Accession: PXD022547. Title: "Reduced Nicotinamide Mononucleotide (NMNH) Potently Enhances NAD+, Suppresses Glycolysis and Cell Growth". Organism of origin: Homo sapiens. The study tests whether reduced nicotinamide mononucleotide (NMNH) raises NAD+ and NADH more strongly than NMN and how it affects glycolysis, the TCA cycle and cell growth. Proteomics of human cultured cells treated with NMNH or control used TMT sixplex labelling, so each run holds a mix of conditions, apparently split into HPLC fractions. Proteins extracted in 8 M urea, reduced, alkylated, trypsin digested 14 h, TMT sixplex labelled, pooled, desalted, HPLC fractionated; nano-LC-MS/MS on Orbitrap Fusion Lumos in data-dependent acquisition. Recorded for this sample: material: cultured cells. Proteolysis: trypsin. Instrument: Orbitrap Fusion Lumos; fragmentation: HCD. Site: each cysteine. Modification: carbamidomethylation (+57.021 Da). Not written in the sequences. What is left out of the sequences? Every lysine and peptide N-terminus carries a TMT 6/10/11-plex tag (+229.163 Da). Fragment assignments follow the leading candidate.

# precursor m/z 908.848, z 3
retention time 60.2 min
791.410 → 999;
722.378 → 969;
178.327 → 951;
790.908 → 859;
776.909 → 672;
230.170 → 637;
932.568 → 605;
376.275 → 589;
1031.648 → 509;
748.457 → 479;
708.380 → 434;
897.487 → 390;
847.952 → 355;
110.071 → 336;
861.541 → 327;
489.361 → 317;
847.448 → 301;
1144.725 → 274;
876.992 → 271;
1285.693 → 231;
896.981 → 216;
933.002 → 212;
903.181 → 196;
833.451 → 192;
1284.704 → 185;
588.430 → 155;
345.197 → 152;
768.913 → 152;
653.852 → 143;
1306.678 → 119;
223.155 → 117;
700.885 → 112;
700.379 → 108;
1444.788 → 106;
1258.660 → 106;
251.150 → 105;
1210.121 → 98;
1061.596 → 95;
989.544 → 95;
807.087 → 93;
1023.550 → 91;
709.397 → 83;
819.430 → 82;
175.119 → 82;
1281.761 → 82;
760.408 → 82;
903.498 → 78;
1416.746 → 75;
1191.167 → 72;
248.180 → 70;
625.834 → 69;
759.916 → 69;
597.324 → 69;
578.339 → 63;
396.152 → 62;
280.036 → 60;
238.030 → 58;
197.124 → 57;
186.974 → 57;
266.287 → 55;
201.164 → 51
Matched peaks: imm H 110.071 | internal-HI-CO 223.155 | cleaved tag 230.170 | internal-HI 251.150 | b1 345.197 | y1 376.275 | y2 489.361 | y3 588.430 | b8 2+ 653.852 | b9 2+ 722.378 | y4 748.457 | b10 2+ 790.908 | b10 2+ iso1 791.410 | b11 2+ 847.448 | b11 2+ iso1 847.952 | y5 861.541 | b12 2+ 896.981 | b12 2+ iso1 897.487 | parent-NH3 3+ 903.181 | b4 932.568 | y7 1031.648 | b5 1061.596 | y8 1144.725 | b8 1306.678
Assignment: DVMKEMGGHHIVALCVLK - firm, 99%
Chemical formula: C112[13C]12H209N28[15N]3O30S3